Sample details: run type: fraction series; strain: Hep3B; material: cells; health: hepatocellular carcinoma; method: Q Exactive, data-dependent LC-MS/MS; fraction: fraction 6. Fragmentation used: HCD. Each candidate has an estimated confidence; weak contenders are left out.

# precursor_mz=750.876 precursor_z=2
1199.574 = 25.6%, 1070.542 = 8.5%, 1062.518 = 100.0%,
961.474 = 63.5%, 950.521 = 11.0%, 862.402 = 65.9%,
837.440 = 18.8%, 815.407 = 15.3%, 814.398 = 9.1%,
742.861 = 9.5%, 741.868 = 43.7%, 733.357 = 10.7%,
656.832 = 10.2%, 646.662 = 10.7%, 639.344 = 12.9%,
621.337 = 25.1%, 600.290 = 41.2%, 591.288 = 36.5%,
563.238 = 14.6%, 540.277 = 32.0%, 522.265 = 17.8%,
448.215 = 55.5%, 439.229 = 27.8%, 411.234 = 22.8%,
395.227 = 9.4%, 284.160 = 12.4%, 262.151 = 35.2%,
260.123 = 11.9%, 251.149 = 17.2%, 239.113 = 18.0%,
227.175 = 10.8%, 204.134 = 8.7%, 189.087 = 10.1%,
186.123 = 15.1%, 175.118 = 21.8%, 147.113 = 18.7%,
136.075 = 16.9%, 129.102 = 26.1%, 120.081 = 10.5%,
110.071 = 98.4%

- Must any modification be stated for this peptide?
  No, nothing to report.

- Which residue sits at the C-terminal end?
  Arginine [R].

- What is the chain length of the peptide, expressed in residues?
  13 residues long.

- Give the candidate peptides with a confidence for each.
  STLHTVLWDGESR (confidence 99%)

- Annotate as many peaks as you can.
  110.071	immonium H
175.118	y1
189.087	b2
239.113	int(HT)
251.149	int(LH)
262.151	y2
284.160	b3-H2O
411.234	a4
439.229	b4
448.215	y4
522.265	b5-H2O
540.277	b5
563.238	y5
591.288	y10-H2O 2+
600.290	y10 2+
621.337	b6-H2O
639.344	b6
656.832	y11 2+
741.868	precursor-H2O 2+
862.402	y7
961.474	y8
1062.518	y9
1199.574	y10